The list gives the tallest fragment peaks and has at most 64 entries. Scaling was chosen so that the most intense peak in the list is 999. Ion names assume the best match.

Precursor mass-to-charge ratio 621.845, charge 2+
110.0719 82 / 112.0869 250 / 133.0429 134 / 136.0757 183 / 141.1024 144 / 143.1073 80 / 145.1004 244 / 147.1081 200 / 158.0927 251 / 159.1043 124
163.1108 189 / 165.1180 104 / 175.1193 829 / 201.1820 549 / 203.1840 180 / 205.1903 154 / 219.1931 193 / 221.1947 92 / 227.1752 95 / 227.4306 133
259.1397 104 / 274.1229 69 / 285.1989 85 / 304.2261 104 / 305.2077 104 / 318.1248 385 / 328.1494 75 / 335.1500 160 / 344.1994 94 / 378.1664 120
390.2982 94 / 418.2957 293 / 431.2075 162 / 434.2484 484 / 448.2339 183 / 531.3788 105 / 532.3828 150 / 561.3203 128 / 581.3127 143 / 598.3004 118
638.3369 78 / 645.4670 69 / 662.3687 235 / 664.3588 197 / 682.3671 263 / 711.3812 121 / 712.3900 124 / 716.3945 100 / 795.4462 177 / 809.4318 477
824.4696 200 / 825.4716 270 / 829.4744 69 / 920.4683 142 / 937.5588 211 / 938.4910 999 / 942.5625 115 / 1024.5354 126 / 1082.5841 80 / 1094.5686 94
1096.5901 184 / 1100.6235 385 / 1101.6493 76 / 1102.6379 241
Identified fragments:
| m/z | ion |
|---|---|
| 112.0869 | Imm-R-NH3 |
| 133.0429 | Imm-C(cam) |
| 158.0927 | y1-NH3 |
| 175.1193 | y1 |
| 318.1248 | y2-NH3 |
| 335.1500 | y2 |
| 431.2075 | y3-NH3 |
| 434.2484 | b1 |
| 448.2339 | y3 |
| 561.3203 | y4 |
| 581.3127 | b2 |
| 662.3687 | y5 |
| 664.3588 | b3-H2O |
| 682.3671 | b3 |
| 795.4462 | b4 |
| 809.4318 | y6 |
Peptide: [iTRAQ8plex]-EFTLLC[Carbamidomethyl]R
Certainty: confident, 99%
Competing matches: none
Mods: an iTRAQ 8-plex tag on the N-terminus and carbamidomethylation on C6 | Elemental formula: C48[13C]7H91N14[15N]O15S | Share of listed intensity explained: 36% | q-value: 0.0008 | Measured neutral mass: 1241.675 Da

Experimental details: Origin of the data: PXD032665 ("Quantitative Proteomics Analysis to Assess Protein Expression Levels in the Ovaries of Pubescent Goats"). The specimen is from Capra hircus. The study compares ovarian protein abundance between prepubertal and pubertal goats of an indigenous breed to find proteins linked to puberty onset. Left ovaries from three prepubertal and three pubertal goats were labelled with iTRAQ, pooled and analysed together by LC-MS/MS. Digestion: trypsin. Mass spectrometer: Q Exactive HF.